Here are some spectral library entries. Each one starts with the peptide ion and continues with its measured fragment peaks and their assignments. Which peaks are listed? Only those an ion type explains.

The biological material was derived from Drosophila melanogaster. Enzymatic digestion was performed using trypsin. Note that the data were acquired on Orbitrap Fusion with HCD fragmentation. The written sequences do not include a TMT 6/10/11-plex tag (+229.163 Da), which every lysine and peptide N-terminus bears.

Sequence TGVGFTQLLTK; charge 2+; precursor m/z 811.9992
BEGIN PEAKS
120.081,52 = immonium F
230.170,846 = cleaved tag
303.223,106 = a(1)
331.218,367 = b(1)
376.276,999 = y(1)
388.239,151 = b(2)
459.313,148 = a(3)
477.324,230 = y(2)
487.308,173 = b(3)
544.329,128 = b(4)
590.408,187 = y(3)
663.403,86 = a(5)
691.397,118 = b(5)
703.492,119 = y(4)
792.446,95 = b(6)
802.993,76 = precursor-H2O^2
831.551,71 = y(5)
920.505,210 = b(7)
932.599,97 = y(6)
1033.589,171 = b(8)
1136.689,122 = y(8)
1146.673,99 = b(9)
1292.778,58 = y(10)
END PEAKS
Match confidence: 0.99